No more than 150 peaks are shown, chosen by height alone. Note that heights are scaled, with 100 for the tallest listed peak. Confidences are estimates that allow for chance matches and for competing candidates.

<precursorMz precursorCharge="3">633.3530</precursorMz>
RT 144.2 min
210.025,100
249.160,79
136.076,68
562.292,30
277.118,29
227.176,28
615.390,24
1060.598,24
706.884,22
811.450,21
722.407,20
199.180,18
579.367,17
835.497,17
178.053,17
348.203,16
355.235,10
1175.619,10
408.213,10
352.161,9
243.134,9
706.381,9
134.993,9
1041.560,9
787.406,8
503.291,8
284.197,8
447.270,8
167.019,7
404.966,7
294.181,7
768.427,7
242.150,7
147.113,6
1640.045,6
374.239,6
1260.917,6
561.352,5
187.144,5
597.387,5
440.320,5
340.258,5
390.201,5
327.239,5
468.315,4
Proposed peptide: LYPLHVDPQLTDVLFK [0.99]
Formula: C91H140N20O24 | Theoretical neutral mass: 1897.0349 Da | Bond coverage: 8 of 15 | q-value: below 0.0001 | Source protein: Nuclear pore protein (npp-13, Q9BKT9) | Location: 395-410 | Residues whose order the peaks leave open: L1-Y2, P3-L4, H5-V6, P8-Q9, T11-L14
Assigned peaks: a_2 249.160; imm(Y) 136.076; y_9 1060.598; y_14^2 811.450; y_6 722.407; y_7 835.497; internal PLH 348.203; y_10 1175.619; internal HVD 352.161; y_12^2 706.381; internal PLHV 447.270; y_2 294.181; y_1 147.113

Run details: Origin (species): Caenorhabditis elegans. Sample details: material: whole worms; extract: tryptic digest of worm lysate. Proteins were proteolysed with trypsin. The experiment used Q Exactive as its mass spectrometer.